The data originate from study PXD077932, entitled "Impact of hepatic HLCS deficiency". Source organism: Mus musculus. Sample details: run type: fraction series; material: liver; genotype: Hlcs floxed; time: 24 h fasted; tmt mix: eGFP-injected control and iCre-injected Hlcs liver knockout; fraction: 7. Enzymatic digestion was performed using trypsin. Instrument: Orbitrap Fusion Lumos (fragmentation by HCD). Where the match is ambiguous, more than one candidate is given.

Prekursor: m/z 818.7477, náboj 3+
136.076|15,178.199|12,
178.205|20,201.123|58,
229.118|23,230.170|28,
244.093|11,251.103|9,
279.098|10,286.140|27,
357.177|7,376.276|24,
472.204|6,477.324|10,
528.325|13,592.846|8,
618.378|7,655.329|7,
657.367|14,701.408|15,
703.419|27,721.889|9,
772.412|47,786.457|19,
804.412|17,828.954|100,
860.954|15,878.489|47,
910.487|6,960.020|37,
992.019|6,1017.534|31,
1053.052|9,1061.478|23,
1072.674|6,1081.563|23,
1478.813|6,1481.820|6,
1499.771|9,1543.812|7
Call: DLGADYVLTEEELRM[Oxidation]PETK[TMT6plex]
Reliability: confident
Modifications: oxidation on M15 and a TMT 6/10/11-plex tag on K19
Molecular formula: C103[13C]4H173N24[15N]O38S
Monoisotopic mass: 2453.2199 Da
Bond coverage: 10 of 18
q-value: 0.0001
Protein match: Enoyl-[acyl-carrier-protein] reductase, mitochondrial (Mecr, Q9DCS3)
Location: 230-248
Observed mass: 2453.221 Da
Ions assigned: imm(Y) (136.076), a2 (201.123), b2 (229.118), cleaved tag (230.170), internal-GAD (244.093), b3 (286.140), b4 (357.177), y1 (376.276), b5 (472.204), y2 (477.324), y4 (703.419), y11-CH4SO^2 (772.412), y5-CH4SO (786.457), y11^2 (804.412), y12-CH4SO^2 (828.954), y12^2 (860.954), y13-CH4SO^2 (878.489), y13^2 (910.487), y14-CH4SO^2 (960.020), y14^2 (992.019), y11-CH4SO (1543.812)